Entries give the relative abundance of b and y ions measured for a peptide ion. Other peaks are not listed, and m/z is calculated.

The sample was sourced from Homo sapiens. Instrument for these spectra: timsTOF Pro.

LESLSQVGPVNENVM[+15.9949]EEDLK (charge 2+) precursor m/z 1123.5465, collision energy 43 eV
330.1660 34 b3
443.2500 70 b4
530.2820 100 b5
658.3406 29 b6
757.4091 38 b7
780.3444 62 y6
814.4305 23 b8
879.4128 35 y7
1122.4983 35 y9
1253.6372 64 b12

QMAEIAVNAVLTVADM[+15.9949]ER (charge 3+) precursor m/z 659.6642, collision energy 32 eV
331.1435 42 b3
419.1922 47 y7++
451.1969 27 y3
460.1860 22 b4
475.7342 44 y8++
566.2239 25 y4
573.2701 42 b5
637.2610 100 y5
644.3073 60 b6
736.3294 52 y6
743.3756 30 b7
823.9246 41 y15++
837.3771 36 y7
857.4186 4 b8
859.4431 23 y16++
928.4557 36 b9
950.4612 20 y8
1027.5240 39 b10
1049.5295 20 y9
1234.6096 33 y11

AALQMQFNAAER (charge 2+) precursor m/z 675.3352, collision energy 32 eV
256.1656 83 b3
304.1616 60 y2
375.1987 92 y3
384.2242 99 b4
446.2358 85 y4
515.2646 35 b5
560.2787 71 y5
643.3232 52 b6
707.3471 53 y6
790.3916 62 b7
835.4057 51 y7
966.4462 100 y8
975.4717 76 b9
1094.5048 64 y9
1207.5889 8 y10

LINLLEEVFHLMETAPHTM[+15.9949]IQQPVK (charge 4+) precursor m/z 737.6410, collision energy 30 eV
341.2183 96 b3
454.3024 92 b4
597.8186 94 y10++
859.4706 71 y7
870.4446 28 y15++
924.5400 53 b8
938.9741 100 y16++
1191.0851 53 y20++

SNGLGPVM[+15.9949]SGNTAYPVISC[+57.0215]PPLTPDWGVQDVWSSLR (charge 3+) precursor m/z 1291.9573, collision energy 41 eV
372.1878 52 b4
625.3304 45 b7
772.3658 64 b8
772.8782 100 y13++
823.4021 49 y14++
862.4418 43 y7
976.9969 25 y17++
990.5003 85 y8
1100.5282 52 y19++
1146.5902 42 y10
1157.0703 85 y20++
1202.5470 92 b13
1255.1309 72 y22++

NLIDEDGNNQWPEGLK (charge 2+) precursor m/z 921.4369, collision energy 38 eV
228.1343 34 b2
260.1969 11 y2
317.2183 15 y3
341.2183 70 b3
446.2609 13 y4
456.2453 7 b4
543.3137 100 y5
585.2878 22 b5
700.3148 13 b6
729.3930 27 y6
757.3363 14 b7
857.4516 12 y7
871.3792 17 b8
971.4945 7 y8
985.4221 21 b9
1085.5375 14 y9
1113.4807 15 b10
1142.5588 13 y10
1257.5858 11 y11
1299.5601 7 b11
1386.6284 7 y12
1501.6554 10 y13

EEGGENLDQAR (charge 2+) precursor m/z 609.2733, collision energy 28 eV
246.1561 100 y2
259.0925 77 b2
316.1139 79 b3
373.1354 75 b4
374.2146 89 y3
489.2416 8 y4
502.1780 37 b5
602.3256 98 y5
716.3686 83 y6
729.3050 19 b7
844.3319 37 b8
845.4112 35 y7
902.4326 50 y8
959.4541 57 y9
1043.4276 64 b10

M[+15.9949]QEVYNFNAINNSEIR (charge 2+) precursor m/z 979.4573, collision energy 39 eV
276.1013 38 b2
405.1439 100 b3
417.2456 47 y3
504.2122 25 b4
504.2776 35 y4
618.3206 42 y5
667.2756 55 b5
732.3635 79 y6
781.3185 63 b6
845.4476 31 y7
916.4847 60 y8
928.3869 13 b7
1030.5276 42 y9
1042.4298 29 b8
1177.5961 23 y10
1226.5510 6 b10
1291.6389 63 y11

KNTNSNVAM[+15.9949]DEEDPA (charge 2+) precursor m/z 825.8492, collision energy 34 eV
458.2358 68 b4
659.3107 57 b6
758.3792 57 b7
822.2822 45 y7
829.4163 77 b8
893.3193 100 y8
1220.5212 35 b11
1464.5907 18 b13